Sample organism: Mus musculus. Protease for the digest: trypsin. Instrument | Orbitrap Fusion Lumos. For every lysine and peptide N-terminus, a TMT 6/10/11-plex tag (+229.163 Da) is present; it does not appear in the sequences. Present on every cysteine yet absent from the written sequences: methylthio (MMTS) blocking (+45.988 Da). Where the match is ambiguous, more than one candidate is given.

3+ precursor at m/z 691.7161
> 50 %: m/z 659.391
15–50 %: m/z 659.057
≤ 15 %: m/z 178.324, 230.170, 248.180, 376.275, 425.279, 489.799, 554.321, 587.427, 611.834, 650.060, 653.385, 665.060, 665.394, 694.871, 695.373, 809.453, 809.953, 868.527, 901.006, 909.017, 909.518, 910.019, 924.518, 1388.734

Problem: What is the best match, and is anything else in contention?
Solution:
#1 KPS[Phospho]DEEFAVRK (confident, 99%)

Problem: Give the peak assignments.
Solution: 230.170 -> intact tag, 376.275 -> y1, 425.279 -> y5++, 489.799 -> y6++, 554.321 -> y7++, 587.427 -> b1, 611.834 -> y8++, 659.057 -> precursor-H3PO4+++, 694.871 -> y10-H3PO4++, 695.373 -> y10-H3PO4++ 13C, 868.527 -> b4-H3PO4, 1388.734 -> y10-H3PO4

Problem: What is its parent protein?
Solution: Rho guanine nucleotide exchange factor 7 (Arhgef7, Q9ES28), residues 671 to 681.

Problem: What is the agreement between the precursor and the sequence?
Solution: The computed m/z is 691.7165; the error is therefore -0.5 ppm.